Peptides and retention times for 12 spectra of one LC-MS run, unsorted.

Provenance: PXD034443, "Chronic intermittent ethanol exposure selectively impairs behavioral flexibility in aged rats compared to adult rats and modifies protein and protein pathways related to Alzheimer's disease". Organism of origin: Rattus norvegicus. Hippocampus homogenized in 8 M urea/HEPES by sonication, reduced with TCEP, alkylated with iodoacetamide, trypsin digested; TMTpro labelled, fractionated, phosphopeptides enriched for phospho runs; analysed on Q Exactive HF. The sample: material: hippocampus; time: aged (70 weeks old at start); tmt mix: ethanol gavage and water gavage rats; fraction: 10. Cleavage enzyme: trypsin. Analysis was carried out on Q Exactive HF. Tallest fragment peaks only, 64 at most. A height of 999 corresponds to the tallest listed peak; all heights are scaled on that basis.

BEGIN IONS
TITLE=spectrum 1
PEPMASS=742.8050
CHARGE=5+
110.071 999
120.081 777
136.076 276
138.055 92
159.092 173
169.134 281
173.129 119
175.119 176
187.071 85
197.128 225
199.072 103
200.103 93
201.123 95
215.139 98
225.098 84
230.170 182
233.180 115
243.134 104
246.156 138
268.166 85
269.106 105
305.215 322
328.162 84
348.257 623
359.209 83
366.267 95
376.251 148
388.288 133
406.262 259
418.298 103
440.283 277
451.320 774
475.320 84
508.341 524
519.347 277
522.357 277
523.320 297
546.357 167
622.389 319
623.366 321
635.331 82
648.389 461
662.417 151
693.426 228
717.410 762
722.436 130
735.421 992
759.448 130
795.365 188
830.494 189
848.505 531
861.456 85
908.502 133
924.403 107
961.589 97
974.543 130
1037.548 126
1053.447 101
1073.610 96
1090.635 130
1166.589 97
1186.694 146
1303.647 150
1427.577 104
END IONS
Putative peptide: [+304.2071]-TIESILEPVAQQISHLVIMHEEGEVDGK[+304.2071]
Reliability: 99%
Matched peaks: 110.07: imm(H), 735.42: b4, 451.32: y1, 717.41: b4-H2O, 848.51: b5, 508.34: y2, 648.39: b3, 305.22: whole tag, 623.37: y3, 169.13: internal PV-CO, 519.35: b2, 406.26: b1, 197.13: internal PV, 830.49: b5-H2O, 1303.65: y9, 908.50: y6, 722.44: y4, 1090.64: b7, 1037.55: y7, 173.13: internal SI-CO, 269.11: internal MH, 243.13: internal IE, 215.14: internal IE-CO, 961.59: b6, 1166.59: y8, 1073.61: b17-NH3^2, 201.12: internal SI, 200.10: internal AQ, 268.17: internal PVA, 187.07: internal EG, 225.10: internal SH, 328.16: internal AQQ
Elution time: 102.7 minutes

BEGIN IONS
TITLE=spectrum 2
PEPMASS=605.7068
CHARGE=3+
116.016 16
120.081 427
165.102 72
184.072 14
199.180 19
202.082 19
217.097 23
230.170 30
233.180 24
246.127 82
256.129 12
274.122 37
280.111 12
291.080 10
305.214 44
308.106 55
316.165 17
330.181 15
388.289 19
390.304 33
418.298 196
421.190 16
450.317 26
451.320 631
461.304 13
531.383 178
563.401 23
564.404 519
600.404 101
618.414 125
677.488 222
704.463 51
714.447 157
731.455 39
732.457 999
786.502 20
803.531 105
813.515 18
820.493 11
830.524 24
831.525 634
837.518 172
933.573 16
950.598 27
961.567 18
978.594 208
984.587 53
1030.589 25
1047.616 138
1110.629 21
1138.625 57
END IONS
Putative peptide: [+304.2071]-ILSNVFC[+57.0215]LIK[+304.2071]
Reliability: 99%
Matched peaks: 732.46: b4, 831.53: b5, 451.32: y1, 564.40: y2, 120.08: imm(F), 677.49: y3, 978.59: b6, 418.30: b1, 531.38: b2, 837.52: y4, 714.45: b4-H2O, 618.41: b3, 803.53: a5, 600.40: b3-H2O, 246.13: internal C[+57.0215]L-CO, 1138.63: b7, 308.11: internal FC[+57.0215], 984.59: y5, 704.46: a4, 305.21: whole tag, 274.12: internal C[+57.0215]L, 390.30: a1, 950.60: a6, 1110.63: a7, 202.08: internal SN, 813.52: b5-H2O, 961.57: b6-NH3, 421.19: internal FC[+57.0215]L, 184.07: internal SN-H2O, 280.11: internal FC[+57.0215]-CO, 820.49: y4-NH3
Elution time: 100.3 minutes

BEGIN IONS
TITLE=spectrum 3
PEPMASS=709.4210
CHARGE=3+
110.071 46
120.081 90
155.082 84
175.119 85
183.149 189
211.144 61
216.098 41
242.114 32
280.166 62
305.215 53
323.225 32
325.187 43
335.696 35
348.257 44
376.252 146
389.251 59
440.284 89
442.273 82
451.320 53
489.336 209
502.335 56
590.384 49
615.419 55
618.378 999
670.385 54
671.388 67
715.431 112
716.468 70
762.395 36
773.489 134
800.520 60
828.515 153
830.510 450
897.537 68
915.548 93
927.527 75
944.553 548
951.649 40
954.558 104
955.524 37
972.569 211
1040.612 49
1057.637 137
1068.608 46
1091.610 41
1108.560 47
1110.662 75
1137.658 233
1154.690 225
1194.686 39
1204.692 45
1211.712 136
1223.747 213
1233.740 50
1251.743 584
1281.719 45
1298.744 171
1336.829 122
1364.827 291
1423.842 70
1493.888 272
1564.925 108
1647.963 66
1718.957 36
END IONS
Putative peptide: [+304.2071]-AIEPLSGPLNGGTLLTIR
Reliability: 99%
Matched peaks: 618.38: b3, 944.55: y9, 830.51: y8, 1137.66: y11-NH3, 1154.69: y11, 972.57: b7, 489.34: b2, 183.15: internal PL-CO, 1298.74: y13, 828.52: b5, 376.25: b1, 1057.64: y10, 1211.71: y12, 773.49: y7, 715.43: b4, 954.56: b7-H2O, 915.55: b6, 175.12: y1, 155.08: internal GP, 927.53: y9-NH3, 716.47: y6, 897.54: b6-H2O, 211.14: internal PL, 800.52: a5, 389.25: y3, 502.34: y4, 615.42: y5, 305.22: whole tag, 590.38: a3, 1040.61: y10-NH3, 1281.72: y13-NH3, 348.26: a1, 325.19: internal PLN, 216.10: internal GGT, 1194.69: y12-NH3, 242.11: internal SGP
Elution time: 89.4 minutes

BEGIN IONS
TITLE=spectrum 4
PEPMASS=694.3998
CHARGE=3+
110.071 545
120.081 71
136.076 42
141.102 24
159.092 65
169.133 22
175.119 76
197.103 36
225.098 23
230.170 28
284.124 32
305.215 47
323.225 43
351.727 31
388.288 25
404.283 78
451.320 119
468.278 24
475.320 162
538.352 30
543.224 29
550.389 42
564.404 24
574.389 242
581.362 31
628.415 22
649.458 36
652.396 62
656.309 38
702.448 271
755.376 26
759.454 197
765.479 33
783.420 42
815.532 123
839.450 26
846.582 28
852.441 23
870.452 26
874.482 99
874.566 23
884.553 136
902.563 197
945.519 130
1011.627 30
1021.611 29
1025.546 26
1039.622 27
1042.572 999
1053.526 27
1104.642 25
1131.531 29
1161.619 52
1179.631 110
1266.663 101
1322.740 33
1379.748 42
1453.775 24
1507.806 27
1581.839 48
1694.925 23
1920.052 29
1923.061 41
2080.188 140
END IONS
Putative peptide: [+304.2071]-VAVQLSHPADMQLVLR
Reliability: 99%
Matched peaks: 1042.57: y9, 110.07: imm(H), 702.45: b4, 574.39: b3, 759.45: y6, 902.56: b6, 475.32: b2, 884.55: b6-H2O, 945.52: y8, 815.53: b5, 1179.63: y10, 1266.66: y11, 874.48: y7, 404.28: b1, 175.12: y1, 1161.62: y10-H2O, 1581.84: b12, 305.22: whole tag, 1379.75: y12, 656.31: internal PADMQL, 197.10: internal SH-CO, 1322.74: b10, 284.12: internal PAD, 1011.63: a7, 543.22: internal PADMQ, 1021.61: b7-H2O, 1039.62: b7, 1507.81: y13, 1025.55: y9-NH3, 1453.78: b11, 1694.93: b13, 874.57: a6, 225.10: internal SH, 628.42: y5
Apparently also in the isolation window: [+304.2071]-YISDSM[+15.9949]NWLNSK[+304.2071] (3+), giving 451.32: y1, 538.35: y2, 581.36: b2, 652.40: y3, 765.48: y4, 783.42: b4, 870.45: b5, 1131.53: b7
Elution time: 72.7 minutes

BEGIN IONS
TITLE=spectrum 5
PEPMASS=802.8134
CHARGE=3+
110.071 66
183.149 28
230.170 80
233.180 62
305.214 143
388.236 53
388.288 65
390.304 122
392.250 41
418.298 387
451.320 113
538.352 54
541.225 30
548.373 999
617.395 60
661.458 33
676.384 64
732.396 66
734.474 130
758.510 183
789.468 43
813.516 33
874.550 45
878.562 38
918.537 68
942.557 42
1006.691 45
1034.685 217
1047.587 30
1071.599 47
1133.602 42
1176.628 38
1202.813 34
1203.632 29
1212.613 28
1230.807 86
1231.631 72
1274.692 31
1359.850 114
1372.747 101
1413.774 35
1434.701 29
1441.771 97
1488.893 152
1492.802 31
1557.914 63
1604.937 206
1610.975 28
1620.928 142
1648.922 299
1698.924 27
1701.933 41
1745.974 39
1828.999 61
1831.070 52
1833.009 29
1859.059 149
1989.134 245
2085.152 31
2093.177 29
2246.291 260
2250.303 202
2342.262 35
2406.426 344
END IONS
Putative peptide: [+304.2071]-LPSK[+304.2071]PVEEC[+57.0215]PIPK[+304.2071]
Reliability: 99%
Matched peaks: 548.37: y2, 418.30: b1, 2406.43: p, 1648.92: b9, 1989.13: y12, 1034.69: b4, 758.51: y4, 1488.89: b8, 1859.06: b11, 305.21: whole tag, 1620.93: a9, 390.30: a1, 1359.85: b7, 451.32: y1, 1372.75: y9, 1230.81: b6, 918.54: y5, 617.40: internal PSK[+304.2071], 1831.07: a11, 1006.69: a4, 942.56: internal PSK[+304.2071]PVE, 1745.97: b10, 1176.63: y7, 1202.81: a6, 661.46: y3, 813.52: internal PSK[+304.2071]PV, 1047.59: y6
Elution time: 60.6 minutes

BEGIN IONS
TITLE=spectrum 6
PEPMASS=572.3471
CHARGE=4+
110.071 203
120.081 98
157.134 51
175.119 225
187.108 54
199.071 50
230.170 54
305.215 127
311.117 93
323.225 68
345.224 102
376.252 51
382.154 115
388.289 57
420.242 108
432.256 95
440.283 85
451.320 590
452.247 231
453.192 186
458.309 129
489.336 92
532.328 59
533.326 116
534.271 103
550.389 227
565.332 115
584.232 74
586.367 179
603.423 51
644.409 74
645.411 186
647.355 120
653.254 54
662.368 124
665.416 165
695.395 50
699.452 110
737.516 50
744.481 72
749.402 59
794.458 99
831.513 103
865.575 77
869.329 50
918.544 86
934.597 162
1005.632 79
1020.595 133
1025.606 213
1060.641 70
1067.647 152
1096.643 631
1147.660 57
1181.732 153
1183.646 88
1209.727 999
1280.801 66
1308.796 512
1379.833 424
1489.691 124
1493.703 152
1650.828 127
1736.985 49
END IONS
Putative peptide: [+304.2071]-K[+304.2071]QC[+57.0215]ALVALEDVK[+304.2071]
Reliability: 99%
Matched peaks: 1209.73: b5, 1096.64: b4, 451.32: y1, 1308.80: b6, 1379.83: b7, 550.39: y2, 1025.61: b3, 665.42: y3, 1181.73: a5, 305.22: whole tag, 794.46: y4, 865.58: b2, 1280.80: a6, 737.52: b1, 1736.99: b10
Elution time: 68.4 minutes

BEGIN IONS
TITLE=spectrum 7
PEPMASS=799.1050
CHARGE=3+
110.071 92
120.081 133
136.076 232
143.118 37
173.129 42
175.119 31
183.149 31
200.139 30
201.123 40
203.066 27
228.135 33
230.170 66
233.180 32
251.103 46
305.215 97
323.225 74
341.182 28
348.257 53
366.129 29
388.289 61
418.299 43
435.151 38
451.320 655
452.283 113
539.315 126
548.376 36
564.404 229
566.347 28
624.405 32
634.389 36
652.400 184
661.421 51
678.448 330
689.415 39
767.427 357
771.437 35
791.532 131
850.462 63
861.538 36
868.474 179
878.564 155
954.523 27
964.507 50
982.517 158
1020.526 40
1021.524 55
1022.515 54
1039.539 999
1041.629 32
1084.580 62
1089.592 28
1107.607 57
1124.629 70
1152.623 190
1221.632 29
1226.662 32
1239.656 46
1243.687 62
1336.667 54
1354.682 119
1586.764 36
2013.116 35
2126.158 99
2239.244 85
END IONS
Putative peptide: [+304.2071]-FSIDTNGISDYSLNIK[+304.2071]
Reliability: 99%
Matched peaks: 1039.54: b7, 451.32: y1, 767.43: b4, 678.45: y3, 136.08: imm(Y), 564.40: y2, 1152.62: b8, 652.40: b3, 868.47: b5, 982.52: b6, 878.56: y5, 120.08: imm(F), 791.53: y4, 539.32: b2, 1354.68: b10, 452.28: b1, 305.22: whole tag, 1124.63: a8, 850.46: b5-H2O, 1243.69: y8, 1021.52: b7-H2O, 1022.52: b7-NH3, 1336.67: b10-H2O, 661.42: y3-NH3, 964.51: b6-H2O, 251.10: internal YS, 1239.66: b9, 173.13: internal SI-CO, 201.12: internal SI, 634.39: b3-H2O, 861.54: y5-NH3, 1586.76: b12-H2O, 228.14: internal LN, 1226.66: y8-NH3, 1041.63: y6, 624.41: a3, 200.14: internal LN-CO, 366.13: internal SDY, 203.07: internal SD, 954.52: a6
Elution time: 89.9 minutes

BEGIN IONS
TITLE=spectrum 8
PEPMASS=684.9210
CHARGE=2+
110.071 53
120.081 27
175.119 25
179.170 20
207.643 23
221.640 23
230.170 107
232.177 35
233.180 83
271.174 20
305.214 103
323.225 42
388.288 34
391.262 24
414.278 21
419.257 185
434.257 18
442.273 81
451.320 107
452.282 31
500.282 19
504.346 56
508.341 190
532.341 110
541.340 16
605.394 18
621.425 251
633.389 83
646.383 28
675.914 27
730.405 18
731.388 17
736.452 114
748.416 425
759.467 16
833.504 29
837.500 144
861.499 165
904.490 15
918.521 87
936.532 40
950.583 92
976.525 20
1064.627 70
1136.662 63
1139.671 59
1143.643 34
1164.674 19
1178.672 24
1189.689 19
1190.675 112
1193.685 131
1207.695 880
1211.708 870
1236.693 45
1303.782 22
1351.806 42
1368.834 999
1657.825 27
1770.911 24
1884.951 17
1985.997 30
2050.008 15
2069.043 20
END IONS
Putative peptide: [+304.2071]-NLTDLGK[+304.2071]
Reliability: 99%
Matched peaks: 1368.83: p, 748.42: b4, 621.43: y3, 508.34: y2, 419.26: b1, 861.50: b5, 837.50: y5, 736.45: y4, 532.34: b2, 451.32: y1, 305.21: whole tag, 950.58: y6, 918.52: b6, 633.39: b3, 504.35: a2, 833.50: a5, 675.91: p-H2O^2, 391.26: a1, 605.39: a3, 730.41: b4-H2O, 731.39: b4-NH3
Elution time: 56.1 minutes

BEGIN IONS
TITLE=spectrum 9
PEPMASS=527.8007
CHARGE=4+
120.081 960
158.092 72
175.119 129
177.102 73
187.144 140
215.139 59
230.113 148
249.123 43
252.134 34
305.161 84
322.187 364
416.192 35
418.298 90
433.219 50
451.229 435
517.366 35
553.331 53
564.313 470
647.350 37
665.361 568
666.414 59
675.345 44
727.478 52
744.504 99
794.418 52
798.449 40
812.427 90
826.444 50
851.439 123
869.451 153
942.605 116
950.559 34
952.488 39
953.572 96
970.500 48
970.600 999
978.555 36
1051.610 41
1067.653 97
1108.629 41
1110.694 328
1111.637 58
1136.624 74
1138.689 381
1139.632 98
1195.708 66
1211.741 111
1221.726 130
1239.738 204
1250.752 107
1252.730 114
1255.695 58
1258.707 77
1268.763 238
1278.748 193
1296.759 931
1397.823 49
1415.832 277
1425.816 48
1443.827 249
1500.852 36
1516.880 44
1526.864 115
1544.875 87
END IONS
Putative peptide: [+304.2071]-LVARPEPATGFTLEFR
Reliability: 99%
Matched peaks: 970.60: b6, 120.08: imm(F), 1296.76: b10, 665.36: y5, 564.31: y4, 451.23: y3, 1138.69: b8, 322.19: y2, 1110.69: a8, 1415.83: a11, 1443.83: b11, 1268.76: a10, 1239.74: b9, 1278.75: b10-H2O, 869.45: y7, 230.11: internal ATG, 187.14: internal TL-CO, 1221.73: b9-H2O, 175.12: y1, 851.44: y7-H2O, 942.61: a6, 1526.86: b12-H2O, 1211.74: a9, 744.50: b4, 1067.65: b7, 953.57: b6-NH3, 812.43: y6, 418.30: b1, 1544.88: b12, 305.16: y2-NH3, 158.09: y1-NH3, 215.14: internal TL, 727.48: b4-NH3, 794.42: y6-H2O, 433.22: y3-H2O, 970.50: y8, 1425.82: b11-H2O, 1516.88: a12, 249.12: internal FT, 952.49: y8-H2O, 647.35: y5-H2O, 517.37: b2
Elution time: 73.3 minutes

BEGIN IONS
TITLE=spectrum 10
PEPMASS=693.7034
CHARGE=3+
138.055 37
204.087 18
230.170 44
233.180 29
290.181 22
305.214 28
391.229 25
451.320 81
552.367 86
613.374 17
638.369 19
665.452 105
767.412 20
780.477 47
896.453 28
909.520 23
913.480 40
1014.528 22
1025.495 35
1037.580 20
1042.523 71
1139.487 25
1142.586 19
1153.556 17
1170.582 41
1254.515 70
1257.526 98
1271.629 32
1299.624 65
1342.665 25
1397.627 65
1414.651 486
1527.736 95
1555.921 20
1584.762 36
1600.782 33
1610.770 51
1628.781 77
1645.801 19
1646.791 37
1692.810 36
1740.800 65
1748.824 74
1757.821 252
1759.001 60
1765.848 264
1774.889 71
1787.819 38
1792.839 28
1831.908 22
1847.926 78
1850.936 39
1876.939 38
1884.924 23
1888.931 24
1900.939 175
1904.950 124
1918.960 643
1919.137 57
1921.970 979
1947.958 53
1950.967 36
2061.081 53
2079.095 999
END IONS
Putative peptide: [+304.2071]-GHREEEQEDLTK[+304.2071]
Reliability: 99%
Matched peaks: 2079.10: p, 1414.65: b9, 665.45: y3, 1527.74: b10, 552.37: y2, 451.32: y1, 1628.78: b11, 1042.52: b6, 1299.62: b8, 1397.63: b9-NH3, 1610.77: b11-H2O, 780.48: y4, 1170.58: b7, 913.48: b5, 1025.50: b6-NH3, 1600.78: a11, 1271.63: a8, 896.45: b5-NH3, 305.21: whole tag, 909.52: y5, 1014.53: a6, 1037.58: y6, 767.41: b4-NH3, 638.37: b3-NH3, 1142.59: a7, 1153.56: b7-NH3
Elution time: 25.2 minutes

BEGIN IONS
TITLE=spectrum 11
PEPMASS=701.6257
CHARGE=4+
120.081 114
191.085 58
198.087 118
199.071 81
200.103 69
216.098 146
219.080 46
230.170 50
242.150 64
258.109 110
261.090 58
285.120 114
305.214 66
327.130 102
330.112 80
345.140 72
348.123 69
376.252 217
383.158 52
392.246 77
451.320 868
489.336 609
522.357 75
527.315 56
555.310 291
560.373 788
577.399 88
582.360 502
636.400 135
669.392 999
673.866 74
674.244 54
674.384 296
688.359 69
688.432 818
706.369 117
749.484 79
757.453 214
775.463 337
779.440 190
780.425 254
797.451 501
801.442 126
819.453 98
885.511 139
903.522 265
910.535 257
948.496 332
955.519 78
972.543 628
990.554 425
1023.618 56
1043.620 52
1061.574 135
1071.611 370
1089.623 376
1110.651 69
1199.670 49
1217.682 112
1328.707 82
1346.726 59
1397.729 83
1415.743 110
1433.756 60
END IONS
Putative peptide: [+304.2071]-AIAQSQSVQESMESLLQSMK[+304.2071]
Reliability: 99%
Matched peaks: 669.39: y3, 451.32: y1, 688.43: b4, 560.37: b3, 972.54: b7-H2O, 489.34: b2, 582.36: y2, 797.45: y4, 990.55: b7, 1089.62: b8, 1071.61: b8-H2O, 775.46: b5, 903.52: b6, 910.54: y5, 780.43: y4-NH3, 376.25: b1, 757.45: b5-H2O, 779.44: y4-H2O, 216.10: internal QS, 885.51: b6-H2O, 198.09: internal QS-H2O, 1217.68: b9, 258.11: internal QE, 1415.74: b11-H2O, 327.13: internal QES-H2O, 1328.71: b10-H2O, 330.11: internal ESM-H2O, 345.14: internal QES, 1110.65: y7, 200.10: internal AQ, 348.12: internal ESM, 305.21: whole tag, 242.15: internal LQ, 1433.76: b11, 1346.73: b10, 191.09: internal SM-CO, 261.09: internal ME, 1023.62: y6, 1199.67: b9-H2O, 219.08: internal SM
Elution time: 97.1 minutes

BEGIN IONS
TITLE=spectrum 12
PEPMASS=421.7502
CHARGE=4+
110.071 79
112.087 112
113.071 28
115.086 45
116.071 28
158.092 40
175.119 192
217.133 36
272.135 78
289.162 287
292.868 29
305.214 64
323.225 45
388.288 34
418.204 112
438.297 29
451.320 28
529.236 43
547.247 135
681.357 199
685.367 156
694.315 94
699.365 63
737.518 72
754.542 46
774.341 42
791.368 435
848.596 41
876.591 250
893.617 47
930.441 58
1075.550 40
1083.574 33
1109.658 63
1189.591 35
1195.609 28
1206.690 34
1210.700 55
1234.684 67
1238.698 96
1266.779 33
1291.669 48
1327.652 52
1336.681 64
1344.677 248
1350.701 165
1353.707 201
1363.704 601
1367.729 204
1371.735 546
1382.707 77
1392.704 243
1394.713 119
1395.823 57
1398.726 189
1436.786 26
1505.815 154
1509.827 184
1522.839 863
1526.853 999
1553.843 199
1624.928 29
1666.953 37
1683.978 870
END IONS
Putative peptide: [+304.2071]-K[+304.2071]RPFEENR
Reliability: 99%
Matched peaks: 1683.98: p, 791.37: y6, 289.16: y2, 876.59: b2-NH3, 175.12: y1, 547.25: y4, 418.20: y3, 112.09: imm(R-NH3), 694.32: y5, 272.14: y2-NH3, 737.52: b1, 305.21: whole tag, 930.44: y7-NH3, 1395.82: b6, 893.62: b2, 529.24: y4-H2O, 774.34: y6-NH3, 158.09: y1-NH3, 1266.78: b5
Elution time: 25.5 minutes